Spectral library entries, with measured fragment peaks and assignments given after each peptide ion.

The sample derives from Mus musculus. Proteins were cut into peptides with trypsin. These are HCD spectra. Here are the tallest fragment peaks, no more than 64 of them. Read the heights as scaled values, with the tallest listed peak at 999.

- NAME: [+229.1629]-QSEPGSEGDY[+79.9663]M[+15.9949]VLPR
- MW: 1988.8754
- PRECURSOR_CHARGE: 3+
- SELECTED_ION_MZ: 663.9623
1116.494  84 b9
1046.432  74 y8
982.432  207 y8-CH4SO
964.431  69
944.450  73 b7
921.422  71
865.319  67
810.385  63 y6-CH4SO
797.393  161 b6-H2O
787.409  93
728.374  210 b5
631.358  70 y5
627.327  95
599.229  65
574.301  999 b3
567.356  72 y5-CH4SO
546.307  286 a3
543.893  62
538.231  175
530.312  251
484.323  85 y4
445.258  265 b2
422.180  62
416.232  325
388.236  85
385.254  221 y3
376.274  96
358.228  172 b1
272.171  948 y2
255.145  78 y2-NH3
248.180  423
247.178  52
242.113  54 internal-PGS
239.181  109
230.169  229 cleaved tag
224.102  85 internal-PGS-H2O
217.082  62 internal-SE
216.041  320 imm(Y(ph))
212.102  85
201.123  63
199.107  72
175.118  407 y1
159.091  190
155.081  81 internal-PG
136.664  49
136.075  288 imm(Y)
120.081  207
116.070  63
115.086  68
112.087  77 imm(R-NH3)
110.071  420
102.055  289 imm(E)
How sure: 99%

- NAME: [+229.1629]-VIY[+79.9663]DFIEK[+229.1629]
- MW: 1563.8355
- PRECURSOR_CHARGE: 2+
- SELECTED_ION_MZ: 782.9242
1410.719  66
1407.710  107
1335.674  47
1236.608  136 y7
1189.570  103 b7
1156.638  59
1123.521  81 y6
1060.522  104 b6
1043.557  48
1032.535  42 a6
947.441  155 b5
919.448  72 a5
880.493  90 y5
855.418  61
800.376  320 b4
773.916  70 prec-H2O²⁺
765.468  239 y4
742.939  638
733.934  113 prec-H3PO4²⁺
720.411  86
708.352  49
685.350  74 b3
618.400  118 y3
601.327  52
505.316  242 y2
472.147  48 internal-IY[+79.9663]D
442.321  216 b2
414.326  47 a2
376.274  382 y1
329.237  515 b1
326.169  46
301.242  289 a1
261.122  72
255.144  51
248.180  47
240.133  89
237.122  75
233.128  133
231.097  59
230.169  999 cleaved tag
227.102  91
226.154  70
213.086  48
203.102  56
199.107  58
188.159  41
187.071  87
185.091  79
183.149  117
175.156  56
173.149  75
173.092  59
169.096  126
159.091  341
159.076  96
143.117  44
141.102  71
136.075  417 imm(Y)
132.080  85
120.081  222 imm(F)
110.071  83
104.053  64
102.055  162 imm(E)
101.071  44
How sure: 99%

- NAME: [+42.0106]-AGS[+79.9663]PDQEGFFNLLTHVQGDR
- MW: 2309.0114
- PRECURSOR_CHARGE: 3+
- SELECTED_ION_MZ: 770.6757
1503.757  68 y13
1299.673  116 y11
1152.605  227 y10
1038.564  165 y9
947.384  57
935.461  82
925.481  538 y8
819.359  50
812.397  838 y7
800.317  89
766.298  106 b8-H3PO4
752.383  73 y13²⁺
711.350  543 y6
709.274  64 b7-H3PO4
653.251  67
650.341  77 y11²⁺
596.227  89
580.234  85 b6-H3PO4
576.807  50 y10²⁺
574.292  377 y5
475.224  344 y4
469.202  72
467.187  100
458.198  56 y4-NH3
452.176  75 b5-H3PO4
450.160  65
406.702  75 y7²⁺
376.273  88
375.200  69 internal-FNL
356.178  198 y6²⁺
356.154  101
347.165  161 y3
344.143  93
341.144  73 internal-PDQ
339.128  230
338.181  64 internal-THV
337.149  68 b4-H3PO4
309.155  140
282.107  83
262.117  187 internal-FN
248.180  117
244.092  76 internal-DQ
240.096  138 b3-H3PO4
239.112  74 internal-TH
230.169  92
229.117  123
228.133  56 internal-NL
224.102  185
213.086  109 internal-PD
209.139  50
201.122  168
200.138  63 internal-NL-CO
196.107  461
195.076  56
177.101  72
175.118  394 y1
167.081  126
139.086  54
136.075  82
120.080  999 imm(F)
114.055  178 b1
110.071  357 imm(H)
102.055  122 imm(E)
101.071  56 imm(Q)
How sure: 99%